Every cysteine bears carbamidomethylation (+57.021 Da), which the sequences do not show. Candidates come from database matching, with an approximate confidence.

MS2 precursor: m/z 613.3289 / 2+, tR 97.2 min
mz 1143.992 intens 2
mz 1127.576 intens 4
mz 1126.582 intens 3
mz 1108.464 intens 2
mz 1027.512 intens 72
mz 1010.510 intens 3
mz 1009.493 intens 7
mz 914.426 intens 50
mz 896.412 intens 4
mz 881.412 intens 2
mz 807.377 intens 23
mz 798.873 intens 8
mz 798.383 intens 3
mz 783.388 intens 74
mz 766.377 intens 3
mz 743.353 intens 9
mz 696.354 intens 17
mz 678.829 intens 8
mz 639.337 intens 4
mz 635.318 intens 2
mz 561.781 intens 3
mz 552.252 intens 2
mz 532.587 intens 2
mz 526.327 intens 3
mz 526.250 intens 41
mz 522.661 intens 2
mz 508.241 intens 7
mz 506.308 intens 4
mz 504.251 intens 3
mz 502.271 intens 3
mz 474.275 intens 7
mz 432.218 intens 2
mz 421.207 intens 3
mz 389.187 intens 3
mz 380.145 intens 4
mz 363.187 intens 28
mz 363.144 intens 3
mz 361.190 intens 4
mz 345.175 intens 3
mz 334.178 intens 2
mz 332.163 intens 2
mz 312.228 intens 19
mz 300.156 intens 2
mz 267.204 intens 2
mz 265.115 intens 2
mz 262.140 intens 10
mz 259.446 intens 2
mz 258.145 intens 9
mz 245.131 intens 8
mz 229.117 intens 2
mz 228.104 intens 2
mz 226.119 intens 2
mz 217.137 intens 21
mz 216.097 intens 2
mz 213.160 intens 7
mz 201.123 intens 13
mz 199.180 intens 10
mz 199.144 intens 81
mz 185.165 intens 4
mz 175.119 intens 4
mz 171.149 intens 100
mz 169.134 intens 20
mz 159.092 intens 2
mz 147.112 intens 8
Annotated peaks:
mz,ion
147.112,y1
171.149,a2
185.165,internal VL-CO
199.144,b2
213.160,internal VL
217.137,internal LM-CO
245.131,internal LM
258.145,internal SGI
262.140,y2
312.228,b3
332.163,internal LMS
334.178,internal GIY
345.175,y3-H2O
363.187,y3
380.145,internal YTD
389.187,internal LMSG
421.207,internal SGIY
508.241,y4-H2O
526.250,y4
639.337,y5
696.354,y6
783.388,y7
896.412,y8-H2O
914.426,y8
1009.493,y9-H2O
1027.512,y9
1126.582,y10
Suggested sequence: VVLMSGIYTDK - 99%
Elemental formula: C55H92N12O17S
Calculated mass: 1224.6424 Da
Precursor mass error: +0.7 ppm
Residues the ladder does not order: none

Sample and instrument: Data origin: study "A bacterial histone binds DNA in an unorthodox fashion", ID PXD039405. Proteins were proteolysed with trypsin. Acquired with HCD fragmentation.